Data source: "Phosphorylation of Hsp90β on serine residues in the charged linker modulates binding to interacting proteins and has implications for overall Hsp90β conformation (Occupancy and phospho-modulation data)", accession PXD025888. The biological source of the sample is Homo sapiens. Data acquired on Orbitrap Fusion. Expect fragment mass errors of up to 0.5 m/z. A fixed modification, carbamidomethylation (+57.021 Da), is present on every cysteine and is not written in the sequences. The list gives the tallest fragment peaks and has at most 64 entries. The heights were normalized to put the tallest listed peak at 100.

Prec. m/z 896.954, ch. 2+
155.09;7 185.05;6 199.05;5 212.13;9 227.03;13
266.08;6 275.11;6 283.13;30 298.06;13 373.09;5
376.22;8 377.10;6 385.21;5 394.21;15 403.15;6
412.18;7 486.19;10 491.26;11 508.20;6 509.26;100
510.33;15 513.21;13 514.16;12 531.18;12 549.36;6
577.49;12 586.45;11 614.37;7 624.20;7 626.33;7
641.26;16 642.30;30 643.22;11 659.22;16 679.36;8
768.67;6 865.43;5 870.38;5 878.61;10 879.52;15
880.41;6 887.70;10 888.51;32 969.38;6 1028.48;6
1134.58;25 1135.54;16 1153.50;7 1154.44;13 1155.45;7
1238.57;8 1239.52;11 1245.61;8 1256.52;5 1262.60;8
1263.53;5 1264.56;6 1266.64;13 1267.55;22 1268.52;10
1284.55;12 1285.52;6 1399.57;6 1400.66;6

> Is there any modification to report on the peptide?
The answer is yes: a heavy SILAC label on K16.

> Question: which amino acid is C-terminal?
That is lysine (K).

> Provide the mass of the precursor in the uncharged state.
Result 1791.893 Da; calc: (m/z − 1.00728) × 2.

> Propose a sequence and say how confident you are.
QQHHQPMVQGIPEAGK[+8.0142]
Est. probability: 0.99
Other contenders: n/a

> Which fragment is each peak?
[(155.09, "y1"), (212.13, "y2"), (283.13, "y3"), (412.18, "y4"), (509.26, "y5"), (679.36, "y7"), (1134.58, "y11"), (1262.60, "y12"), (1399.57, "y13"), (531.18, "b4"), (659.22, "b5"), (586.45, "b10^2+"), (1284.55, "b11"), (266.08, "y3-NH3"), (491.26, "y5-H2O"), (1245.61, "y12-NH3"), (376.22, "b3-H2O"), (513.21, "b4-H2O"), (641.26, "b5-H2O"), (642.30, "b5-NH3"), (870.38, "b7-NH3"), (969.38, "b8-NH3"), (1153.50, "b10-H2O"), (1154.44, "b10-NH3"), (1266.64, "b11-H2O"), (1267.55, "b11-NH3"), (1256.52, "a11"), (394.21, "b3 or y4-H2O"), (887.70, "precursor-H2O^2+"), (510.33, "y5 13C"), (643.22, "b5-NH3 13C"), (1135.54, "y11 13C"), (1155.45, "b10-NH3 13C"), (1263.53, "y12 13C"), (1268.52, "b11-NH3 13C"), (1285.52, "b11 13C"), (1400.66, "y13 13C")]